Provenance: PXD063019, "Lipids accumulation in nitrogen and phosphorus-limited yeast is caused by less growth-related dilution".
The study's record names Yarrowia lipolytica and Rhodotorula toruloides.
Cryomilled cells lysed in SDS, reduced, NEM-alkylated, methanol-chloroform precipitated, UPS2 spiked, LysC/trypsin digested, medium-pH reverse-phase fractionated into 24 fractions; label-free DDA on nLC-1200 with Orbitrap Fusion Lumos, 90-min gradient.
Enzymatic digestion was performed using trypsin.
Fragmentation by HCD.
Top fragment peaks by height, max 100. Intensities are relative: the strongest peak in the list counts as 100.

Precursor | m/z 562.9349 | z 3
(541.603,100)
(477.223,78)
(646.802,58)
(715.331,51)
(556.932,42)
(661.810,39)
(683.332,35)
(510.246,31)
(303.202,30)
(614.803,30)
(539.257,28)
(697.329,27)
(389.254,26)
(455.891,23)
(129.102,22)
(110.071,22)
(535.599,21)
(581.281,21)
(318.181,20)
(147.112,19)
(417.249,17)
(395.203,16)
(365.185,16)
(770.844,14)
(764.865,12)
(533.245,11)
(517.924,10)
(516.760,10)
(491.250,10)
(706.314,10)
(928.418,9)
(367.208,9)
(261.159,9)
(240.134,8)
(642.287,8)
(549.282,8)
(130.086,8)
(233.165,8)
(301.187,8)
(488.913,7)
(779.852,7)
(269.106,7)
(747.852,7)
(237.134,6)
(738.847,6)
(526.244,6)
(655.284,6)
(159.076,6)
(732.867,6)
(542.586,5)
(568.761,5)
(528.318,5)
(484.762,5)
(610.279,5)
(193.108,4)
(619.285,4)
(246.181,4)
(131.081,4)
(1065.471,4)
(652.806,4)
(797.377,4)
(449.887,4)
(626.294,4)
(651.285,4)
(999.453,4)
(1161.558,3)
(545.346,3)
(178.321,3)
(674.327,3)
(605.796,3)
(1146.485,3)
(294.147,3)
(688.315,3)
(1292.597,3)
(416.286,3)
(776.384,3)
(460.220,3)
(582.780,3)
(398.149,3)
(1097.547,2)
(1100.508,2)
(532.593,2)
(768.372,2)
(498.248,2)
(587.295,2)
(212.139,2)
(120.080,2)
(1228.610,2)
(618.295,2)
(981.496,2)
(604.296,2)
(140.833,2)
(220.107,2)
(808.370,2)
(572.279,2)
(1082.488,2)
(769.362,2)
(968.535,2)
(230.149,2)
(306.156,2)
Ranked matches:
* ASVHMELGRPEDAM[Oxidation]K (99%)
Theoretical neutral mass: 1685.7865 Da | Bond coverage: 12 of 14 | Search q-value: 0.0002 | Precursor neutral mass: 1685.783 Da
Matched peaks:
m/z 541.603: precursor-CH4SO+++
m/z 477.223: y12+++
m/z 646.802: y11++
m/z 715.331: y12++
m/z 556.932: precursor-H2O+++
m/z 661.810: b12++
m/z 683.332: y12-CH4SO++
m/z 510.246: y13+++
m/z 614.803: y11-CH4SO++
m/z 539.257: y14+++
m/z 697.329: b13++
m/z 129.102: y1-H2O+
m/z 110.071: imm. H
m/z 581.281: y10++
m/z 147.112: y1+
m/z 395.203: b4+
m/z 365.185: y3+
m/z 770.844: b14++
m/z 764.865: y13++
m/z 516.760: y9++
m/z 491.250: b9++
m/z 706.314: y6+
m/z 367.208: a4+
m/z 240.134: b3-H2O+
m/z 549.282: y10-CH4SO++
m/z 130.086: y1-NH3+
m/z 301.187: y3-CH4SO+
m/z 526.244: b5+
m/z 655.284: b6+
m/z 159.076: b2+
m/z 732.867: y13-CH4SO++
m/z 484.762: y9-CH4SO++
m/z 131.081: a2+
m/z 652.806: b12-H2O++
m/z 1161.558: y10+
m/z 294.147: y2+
m/z 1292.597: y11+
m/z 460.220: y8++
m/z 398.149: int(HME)
m/z 768.372: b7+
m/z 498.248: a5+
m/z 981.496: b9+
m/z 604.296: b11++
m/z 572.279: y10-H2O++
m/z 230.149: a3+